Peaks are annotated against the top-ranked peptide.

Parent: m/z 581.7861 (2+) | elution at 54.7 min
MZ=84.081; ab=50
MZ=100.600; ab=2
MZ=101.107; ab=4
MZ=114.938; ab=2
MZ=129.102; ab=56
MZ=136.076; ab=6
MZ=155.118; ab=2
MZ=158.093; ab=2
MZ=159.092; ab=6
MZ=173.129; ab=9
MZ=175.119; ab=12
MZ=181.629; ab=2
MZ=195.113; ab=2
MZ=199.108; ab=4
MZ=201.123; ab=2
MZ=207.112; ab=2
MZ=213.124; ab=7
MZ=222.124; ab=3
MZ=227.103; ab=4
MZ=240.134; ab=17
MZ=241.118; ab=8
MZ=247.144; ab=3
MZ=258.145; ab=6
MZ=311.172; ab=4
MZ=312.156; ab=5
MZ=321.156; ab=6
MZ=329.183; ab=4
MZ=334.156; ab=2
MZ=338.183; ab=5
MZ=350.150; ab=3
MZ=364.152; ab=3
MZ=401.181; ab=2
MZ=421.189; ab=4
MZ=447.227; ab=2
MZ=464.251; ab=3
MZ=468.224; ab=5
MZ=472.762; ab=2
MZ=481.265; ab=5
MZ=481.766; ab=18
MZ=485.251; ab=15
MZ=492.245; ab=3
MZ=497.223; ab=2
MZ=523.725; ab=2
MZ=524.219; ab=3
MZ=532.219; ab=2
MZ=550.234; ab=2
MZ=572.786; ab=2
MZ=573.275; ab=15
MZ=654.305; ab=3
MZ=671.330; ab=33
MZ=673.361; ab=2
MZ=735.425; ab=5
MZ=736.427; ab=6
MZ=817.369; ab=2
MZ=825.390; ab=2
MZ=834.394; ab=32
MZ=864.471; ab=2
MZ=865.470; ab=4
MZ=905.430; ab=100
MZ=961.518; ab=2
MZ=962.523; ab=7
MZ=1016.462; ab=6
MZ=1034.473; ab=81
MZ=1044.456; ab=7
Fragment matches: [(175.12, "y(1) +R"), (338.18, "y(2) +Y"), (485.25, "y(3) +F"), (671.33, "y(4) +W"), (834.39, "y(5) +Y"), (905.43, "y(6) +A"), (1034.47, "y(7) +E"), (258.15, "b(2) +KE"), (329.18, "b(3) +A"), (492.25, "b(4) +Y"), (825.39, "b(6) +WF"), (158.09, "y(1)-NH3"), (321.16, "y(2)-NH3"), (468.22, "y(3)-NH3"), (654.31, "y(4)-NH3"), (817.37, "y(5)-NH3"), (1016.46, "y(7)-H2O"), (240.13, "b(2)-H2O"), (241.12, "b(2)-NH3"), (311.17, "b(3)-H2O"), (312.16, "b(3)-NH3"), (101.11, "a(1)"), (464.25, "a(4)"), (572.79, "precursor-H2O^2"), (573.28, "precursor-NH3^2"), (334.16, "int(WF)"), (350.15, "int(YW)"), (364.15, "int(EAY)"), (421.19, "int(AYW)"), (550.23, "int(EAYW)"), (84.08, "imm K-NH3"), (136.08, "imm Y"), (159.09, "imm W")]
Ranked matches: {"KEAYWFYR": "very strong, 99%"}
PTMs: none
Calculated monoisotopic mass: 1161.5607 Da
Precursor error: -2.6 ppm
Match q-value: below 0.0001
Precursor neutral mass: 1161.558 Da
Residues whose order the peaks leave open: none

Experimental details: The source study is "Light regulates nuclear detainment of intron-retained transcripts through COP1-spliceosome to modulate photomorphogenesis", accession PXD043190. Sample organism: Arabidopsis thaliana. Experimental condition: genotype: DCS2 overexpression (YFP tag); treatment: immunoprecipitation bait DCS2 (YFP tag). The protease here was trypsin. Instrument = Orbitrap Fusion; fragmentation = HCD.